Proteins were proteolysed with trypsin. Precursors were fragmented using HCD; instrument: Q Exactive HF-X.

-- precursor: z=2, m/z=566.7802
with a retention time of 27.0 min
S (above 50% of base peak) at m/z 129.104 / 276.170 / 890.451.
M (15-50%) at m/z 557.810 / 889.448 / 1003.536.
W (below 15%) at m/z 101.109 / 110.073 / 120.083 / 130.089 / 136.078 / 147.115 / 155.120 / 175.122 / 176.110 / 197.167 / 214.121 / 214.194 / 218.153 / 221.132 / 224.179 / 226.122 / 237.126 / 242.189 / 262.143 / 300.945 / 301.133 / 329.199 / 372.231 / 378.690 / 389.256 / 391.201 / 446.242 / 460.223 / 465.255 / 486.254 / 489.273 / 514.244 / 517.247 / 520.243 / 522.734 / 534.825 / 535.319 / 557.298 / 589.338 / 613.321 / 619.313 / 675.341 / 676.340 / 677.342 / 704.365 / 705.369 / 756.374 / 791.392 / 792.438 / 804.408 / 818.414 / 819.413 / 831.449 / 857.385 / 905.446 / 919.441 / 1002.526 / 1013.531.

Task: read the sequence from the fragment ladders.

At charge 2+, a precursor m/z of 566.7802 gives a neutral mass of 1131.546 Da.

The y-ion series, read from the C-terminus, with a start of 19.018 (water plus a proton):
y1 175.122: +156.104 = R
y2 276.170: +101.048 = T
y3 391.201: +115.031 = a gap consistent with D
y4 520.243: +129.042 = E
y5 619.313: +99.070 = V
y6 756.374: +137.061 = H
y7 919.441: +163.067 = Y
Final y -> MH+: 213.11 = tentatively G + R, or N + V, order unknown

Reading the b ions from the N-terminus, with a proton (1.007) as the start:
b2 214.121: +213.114 = tentatively G + R, or N + V, order unknown
b4 514.244: +300.123 = tentatively H + Y, or N + W, order unknown
b5 613.321: +99.077 = V
b7 857.385: +244.064 = tentatively D + E, order unknown
Remainder from the last b ion to MH+ minus water: 257.16 = tentatively R + T, order unknown

The steps fix [213.114 Da]YHVE[115.031 Da]TR, where a mass stands for residues that they leave open.

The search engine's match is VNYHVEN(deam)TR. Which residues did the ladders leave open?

- VN: calculated 213.111, observed 213.114
- N(deam): calculated 115.027, observed 115.031
The peptide's calculated mass is 1131.531 Da.

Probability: 99%
Peak identities: imm(H) 110.073, imm(Y) 136.078, y1 175.122, b2 214.121, y2 276.170, y6(2+) 378.690, y3 391.201, y7(2+) 460.223, a4 486.254, b4 514.244, y8(2+) 517.247, y4 520.243, b5 613.321, y5 619.313, y6 756.374, b7 857.385, y7 919.441